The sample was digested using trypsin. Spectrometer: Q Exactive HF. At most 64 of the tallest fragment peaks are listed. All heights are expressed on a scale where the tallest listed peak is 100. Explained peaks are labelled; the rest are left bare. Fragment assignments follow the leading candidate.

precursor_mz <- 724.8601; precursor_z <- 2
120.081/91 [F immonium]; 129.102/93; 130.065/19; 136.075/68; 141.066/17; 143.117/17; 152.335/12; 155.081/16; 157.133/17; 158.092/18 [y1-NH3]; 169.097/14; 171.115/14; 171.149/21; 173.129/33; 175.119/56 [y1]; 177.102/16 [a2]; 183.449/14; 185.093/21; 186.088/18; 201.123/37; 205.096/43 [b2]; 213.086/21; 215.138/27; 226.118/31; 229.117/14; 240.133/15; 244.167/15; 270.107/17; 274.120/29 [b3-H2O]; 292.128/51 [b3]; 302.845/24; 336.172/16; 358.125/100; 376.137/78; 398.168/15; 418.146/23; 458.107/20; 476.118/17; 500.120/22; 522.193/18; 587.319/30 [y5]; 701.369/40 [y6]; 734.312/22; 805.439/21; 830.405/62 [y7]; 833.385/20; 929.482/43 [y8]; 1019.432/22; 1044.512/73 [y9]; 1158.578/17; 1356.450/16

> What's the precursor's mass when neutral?
With 1.00728 as the proton mass, (m/z − 1.00728) × 2 = 1447.706 Da.

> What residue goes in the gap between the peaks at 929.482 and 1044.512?
Between the peaks lies a gap of 115.030, matching aspartate (D), for which the residue mass is 115.027.

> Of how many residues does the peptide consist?
13 residues.

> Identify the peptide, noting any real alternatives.
FGSIDVENANINR
Probability correct: 0.99

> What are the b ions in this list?
b2 and b3.